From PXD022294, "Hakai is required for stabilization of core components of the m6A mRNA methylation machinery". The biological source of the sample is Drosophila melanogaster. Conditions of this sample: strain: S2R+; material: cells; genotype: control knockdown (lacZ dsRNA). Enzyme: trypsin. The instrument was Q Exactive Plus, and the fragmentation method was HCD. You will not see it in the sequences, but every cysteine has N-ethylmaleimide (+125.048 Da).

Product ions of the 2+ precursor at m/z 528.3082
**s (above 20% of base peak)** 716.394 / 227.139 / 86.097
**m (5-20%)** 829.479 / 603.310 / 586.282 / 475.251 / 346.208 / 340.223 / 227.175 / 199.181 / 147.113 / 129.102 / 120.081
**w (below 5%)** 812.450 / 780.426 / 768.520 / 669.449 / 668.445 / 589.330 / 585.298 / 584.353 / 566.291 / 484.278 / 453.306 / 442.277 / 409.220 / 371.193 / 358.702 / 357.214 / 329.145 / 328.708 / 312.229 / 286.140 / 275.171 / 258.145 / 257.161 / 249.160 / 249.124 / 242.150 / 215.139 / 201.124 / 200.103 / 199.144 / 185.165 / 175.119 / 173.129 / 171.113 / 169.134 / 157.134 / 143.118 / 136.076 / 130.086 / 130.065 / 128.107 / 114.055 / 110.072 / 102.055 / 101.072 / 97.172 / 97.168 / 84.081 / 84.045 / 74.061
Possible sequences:
1. (+42.01)-AIILQEAQK [confident, 99%]
PTMs: acetylation on the N-terminus
Molecular formula: C47H82N12O15
Precursor error: -0.4 ppm
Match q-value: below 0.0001
Protein match: Elongation of very long chain fatty acids protein (CG9798, Q95T98)
Position in protein: 2-10
Residues the ladder does not order: none
Assignments: 147.113 -> y1; 275.171 -> y2; 346.208 -> y3; 475.251 -> y4; 603.310 -> y5; 716.394 -> y6; 358.702 -> y6 2+; 829.479 -> y7; 114.055 -> b1; 227.139 -> b2; 340.223 -> b3; 453.306 -> b4; 129.102 -> y1-H2O; 130.086 -> y1-NH3; 257.161 -> y2-H2O; 258.145 -> y2-NH3; 585.298 -> y5-H2O; 586.282 -> y5-NH3; 812.450 -> y7-NH3; 199.144 -> a2; 312.229 -> a3; 199.181 -> int. II-CO; 200.103 -> int. AQ; 227.175 -> int. II; 242.150 -> int. LQ; 329.145 -> int. QEA; 371.193 -> int. LQE; 484.278 -> int. ILQE; 84.045 -> immonium E-H2O; 84.081 -> immonium K-NH3; 86.097 -> immonium L/I; 101.072 -> immonium Q; 102.055 -> immonium E